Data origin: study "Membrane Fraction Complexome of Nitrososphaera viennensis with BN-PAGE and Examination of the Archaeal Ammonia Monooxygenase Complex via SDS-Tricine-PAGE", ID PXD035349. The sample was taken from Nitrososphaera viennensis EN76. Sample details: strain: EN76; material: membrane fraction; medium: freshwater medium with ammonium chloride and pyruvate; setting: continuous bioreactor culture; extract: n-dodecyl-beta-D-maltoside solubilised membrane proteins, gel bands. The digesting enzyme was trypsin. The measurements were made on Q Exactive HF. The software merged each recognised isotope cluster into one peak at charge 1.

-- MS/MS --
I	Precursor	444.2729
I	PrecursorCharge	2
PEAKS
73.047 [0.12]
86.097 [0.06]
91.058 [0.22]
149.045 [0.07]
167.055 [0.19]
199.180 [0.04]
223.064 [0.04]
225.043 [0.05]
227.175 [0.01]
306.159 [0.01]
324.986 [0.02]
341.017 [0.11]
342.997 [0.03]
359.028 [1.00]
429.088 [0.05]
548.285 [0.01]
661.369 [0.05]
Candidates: {"IILLEMR": 0.90}
Formula: C40H74N10O10S
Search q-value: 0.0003
Observed mass: 886.531 Da
Order not fixed by the main ion series: L4-E5, M6-R7
Peak labels: imm. L/I at 86.097 | a(2)+ at 199.180 | b(2)+ at 227.175 | y(2)+ at 306.159 | y(4)+ at 548.285 | y(5)+ at 661.369